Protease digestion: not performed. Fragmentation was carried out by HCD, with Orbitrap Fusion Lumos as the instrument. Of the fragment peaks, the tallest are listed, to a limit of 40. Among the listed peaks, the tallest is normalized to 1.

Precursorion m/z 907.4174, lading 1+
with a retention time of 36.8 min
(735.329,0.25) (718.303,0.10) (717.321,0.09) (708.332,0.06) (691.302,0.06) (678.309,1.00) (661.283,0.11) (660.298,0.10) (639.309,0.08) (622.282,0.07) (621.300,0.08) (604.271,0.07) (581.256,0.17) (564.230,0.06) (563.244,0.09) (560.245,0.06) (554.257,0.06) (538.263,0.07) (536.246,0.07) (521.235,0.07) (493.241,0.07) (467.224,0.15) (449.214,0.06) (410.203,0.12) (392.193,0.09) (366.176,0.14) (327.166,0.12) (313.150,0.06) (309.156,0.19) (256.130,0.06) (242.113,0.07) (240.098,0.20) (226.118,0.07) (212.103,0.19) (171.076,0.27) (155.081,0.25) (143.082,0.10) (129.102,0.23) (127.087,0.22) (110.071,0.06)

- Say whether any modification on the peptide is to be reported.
  Nope.

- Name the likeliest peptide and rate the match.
  ATGPPNTSY (prob. 99%)

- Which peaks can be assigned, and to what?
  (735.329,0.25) [y7] (718.303,0.10) [y7-NH3] (717.321,0.09) [y7-H2O] (708.332,0.06) [b8-H2O] (691.302,0.06) [n/a] (678.309,1.00) [y6] (661.283,0.11) [y6-NH3] (660.298,0.10) [y6-H2O] (639.309,0.08) [b7] (622.282,0.07) [b7-NH3] (621.300,0.08) [b7-H2O] (604.271,0.07) [n/a] (581.256,0.17) [y5] (564.230,0.06) [y5-NH3] (563.244,0.09) [y5-H2O] (560.245,0.06) [n/a] (554.257,0.06) [n/a] (538.263,0.07) [b6] (536.246,0.07) [n/a] (521.235,0.07) [b6-NH3] (493.241,0.07) [n/a] (467.224,0.15) [n/a] (449.214,0.06) [n/a] (410.203,0.12) [internal PPNT] (392.193,0.09) [n/a] (366.176,0.14) [internal GPPN] (327.166,0.12) [b4] (313.150,0.06) [internal PNT] (309.156,0.19) [b4-H2O] (256.130,0.06) [internal TGP] (242.113,0.07) [n/a] (240.098,0.20) [n/a] (226.118,0.07) [n/a] (212.103,0.19) [internal PN] (171.076,0.27) [n/a] (155.081,0.25) [internal GP] (143.082,0.10) [n/a] (129.102,0.23) [n/a] (127.087,0.22) [internal GP-CO] (110.071,0.06) [n/a]